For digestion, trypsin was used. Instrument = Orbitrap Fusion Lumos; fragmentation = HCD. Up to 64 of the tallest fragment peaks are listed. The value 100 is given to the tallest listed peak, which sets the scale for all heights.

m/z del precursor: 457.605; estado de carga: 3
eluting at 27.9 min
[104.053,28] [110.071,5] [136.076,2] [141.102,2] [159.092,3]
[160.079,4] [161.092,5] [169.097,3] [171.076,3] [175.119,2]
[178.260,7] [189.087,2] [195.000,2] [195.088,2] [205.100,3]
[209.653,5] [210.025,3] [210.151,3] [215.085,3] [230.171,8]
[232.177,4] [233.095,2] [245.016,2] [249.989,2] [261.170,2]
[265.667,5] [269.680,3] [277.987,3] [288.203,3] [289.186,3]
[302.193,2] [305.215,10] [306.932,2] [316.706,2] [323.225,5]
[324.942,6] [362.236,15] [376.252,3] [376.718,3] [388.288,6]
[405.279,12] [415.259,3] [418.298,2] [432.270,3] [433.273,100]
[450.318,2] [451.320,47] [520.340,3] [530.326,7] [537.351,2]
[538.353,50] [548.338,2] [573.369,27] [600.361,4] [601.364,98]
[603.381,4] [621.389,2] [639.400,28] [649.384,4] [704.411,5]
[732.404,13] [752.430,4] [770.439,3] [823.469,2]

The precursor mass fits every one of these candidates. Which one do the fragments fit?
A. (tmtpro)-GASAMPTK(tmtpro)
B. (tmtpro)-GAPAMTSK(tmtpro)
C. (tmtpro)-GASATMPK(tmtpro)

Result: B, (tmtpro)-GAPAMTSK(tmtpro).

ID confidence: 99%
Matched peaks: 451.320 is y1; 538.353 is y2; 269.680 is y2(2+); 639.400 is y3; 770.439 is y4; 362.236 is b1; 433.273 is b2; 530.326 is b3; 601.364 is b4; 732.404 is b5; 520.340 is y2-H2O; 621.389 is y3-H2O; 752.430 is y4-H2O; 376.718 is y4-H2O(2+); 823.469 is y5-H2O; 415.259 is b2-H2O; 405.279 is a2; 573.369 is a4; 704.411 is a5; 141.102 is AP-CO internal; 161.092 is TS-CO internal; 169.097 is AP internal; 171.076 is TS-H2O internal; 189.087 is TS internal; 205.100 is MT-CO internal; 215.085 is MT-H2O internal; 233.095 is MT internal; 104.053 is immonium M; 305.215 is intact tag